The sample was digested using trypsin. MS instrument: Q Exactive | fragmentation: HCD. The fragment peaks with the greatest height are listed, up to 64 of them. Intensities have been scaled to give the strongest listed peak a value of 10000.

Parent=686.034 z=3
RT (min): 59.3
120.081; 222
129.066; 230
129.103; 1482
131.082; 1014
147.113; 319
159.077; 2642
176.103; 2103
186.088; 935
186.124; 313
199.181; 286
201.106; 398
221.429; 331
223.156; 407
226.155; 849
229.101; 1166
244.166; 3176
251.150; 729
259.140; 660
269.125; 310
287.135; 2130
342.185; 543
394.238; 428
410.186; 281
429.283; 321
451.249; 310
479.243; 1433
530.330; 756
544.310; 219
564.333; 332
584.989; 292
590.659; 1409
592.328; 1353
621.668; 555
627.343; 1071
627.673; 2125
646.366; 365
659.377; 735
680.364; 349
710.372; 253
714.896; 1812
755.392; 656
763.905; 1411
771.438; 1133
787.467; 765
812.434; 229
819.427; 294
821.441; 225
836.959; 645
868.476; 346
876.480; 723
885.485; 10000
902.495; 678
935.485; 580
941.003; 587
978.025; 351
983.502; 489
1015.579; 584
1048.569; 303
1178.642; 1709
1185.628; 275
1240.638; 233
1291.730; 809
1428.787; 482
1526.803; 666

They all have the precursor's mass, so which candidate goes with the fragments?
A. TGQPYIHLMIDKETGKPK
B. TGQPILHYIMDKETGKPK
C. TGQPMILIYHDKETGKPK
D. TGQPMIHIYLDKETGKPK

The answer is D.

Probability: 99%
Ions assigned: {"y1-H2O": 129.10, "a2": 131.08, "y1": 147.11, "b2": 159.08, "int GQ": 186.09, "int GK": 186.12, "int PM-CO": 201.11, "int IH-CO": 223.16, "y2-H2O": 226.16, "int PM": 229.10, "y2": 244.17, "int IH": 251.15, "a3": 259.14, "b3-H2O": 269.13, "b3": 287.14, "int PMI": 342.19, "y7 2+": 394.24, "y4": 429.28, "int PMIH": 479.24, "y5": 530.33, "y15 3+": 590.66, "int PMIHI": 592.33, "y11 2+": 646.37, "y6": 659.38, "p-NH3 3+": 680.36, "y12 2+": 714.90, "int PMIHIY": 755.39, "y13 2+": 771.44, "y7": 787.47, "y14 2+": 836.96, "y15-H2O 2+": 876.48, "y15 2+": 885.49, "y8": 902.50, "y16-NH3 2+": 941.00, "y17 2+": 978.03, "y9": 1015.58, "y10": 1178.64, "y11": 1291.73, "y12": 1428.79}